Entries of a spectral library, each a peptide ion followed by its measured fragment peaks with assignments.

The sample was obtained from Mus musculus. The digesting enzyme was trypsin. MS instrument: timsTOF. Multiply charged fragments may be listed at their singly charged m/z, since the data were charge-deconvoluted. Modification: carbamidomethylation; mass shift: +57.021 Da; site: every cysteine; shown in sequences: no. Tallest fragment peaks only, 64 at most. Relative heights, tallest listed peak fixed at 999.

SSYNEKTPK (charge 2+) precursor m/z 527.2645
BEGIN PEAKS
136.076 <999> = immonium Y
86.097 <377>
603.312 <357>
129.103 <297> = y1-H2O
716.398 <267> = y6
84.045 <208> = immonium E-H2O
84.082 <184> = immonium K-NH3
110.072 <179>
474.269 <176>
129.066 <171>
102.056 <165> = immonium E
147.077 <156> = a2
320.125 <155> = b3-H2O
249.161 <126>
147.113 <121> = y1
120.081 <97>
101.072 <96>
879.463 <88> = y7
175.072 <85> = b2
289.187 <81>
223.109 <72>
175.120 <66>
130.087 <65> = y1-NH3
494.271 <61>
338.136 <61> = b3
133.044 <60>
370.690 <57>
585.301 <56>
643.318 <54>
240.098 <53>
143.118 <50>
74.061 <50> = immonium T
197.128 <49>
218.150 <48>
212.103 <42>
187.072 <39>
277.155 <32>
209.142 <31>
315.132 <29>
740.369 <29>
257.125 <27>
87.056 <26> = immonium N
251.103 <24>
292.140 <20>
241.083 <20>
297.120 <20>
243.135 <19>
159.077 <18>
141.103 <17>
186.088 <17>
186.124 <16>
173.129 <16>
386.169 <16>
200.140 <16>
199.070 <16>
216.097 <16>
750.329 <15>
195.077 <14>
201.124 <14>
166.086 <13>
244.168 <13> = y2
405.220 <13>
88.040 <13>
328.163 <13>
END PEAKS
Confidence: fairly high

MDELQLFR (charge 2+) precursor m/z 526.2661
BEGIN PEAKS
86.097 <999> = immonium L/I
120.081 <543> = immonium F
205.098 <390>
136.076 <389>
177.103 <386>
262.119 <304>
104.054 <195> = immonium M
129.103 <176>
143.118 <148>
920.484 <117> = y7
84.045 <116> = immonium E-H2O
381.193 <112>
101.072 <107> = immonium Q
84.082 <107>
132.102 <95>
247.076 <87> = b2
110.072 <86>
265.156 <82>
102.056 <76> = immonium E
805.462 <74> = y6
175.120 <72> = y1
282.182 <69>
295.166 <62>
201.124 <61>
244.166 <60>
563.335 <59> = y4
215.140 <58>
147.113 <56>
676.420 <54> = y5
159.092 <51>
197.129 <48>
508.260 <43>
286.139 <42>
74.061 <42>
87.056 <40>
363.182 <39>
130.087 <38>
322.183 <38> = y2
307.146 <35>
219.081 <34> = a2
173.129 <34>
435.273 <33> = y3
376.118 <32> = b3
211.145 <31>
171.113 <31>
304.162 <30>
169.098 <30>
364.166 <30>
247.110 <30>
183.150 <29>
242.151 <29>
130.066 <28>
187.145 <28>
118.087 <27>
413.277 <27>
201.070 <26>
157.134 <25>
199.181 <25>
498.220 <23>
301.115 <22>
228.135 <19>
243.135 <19>
185.129 <19>
129.066 <19>
END PEAKS
Confidence: high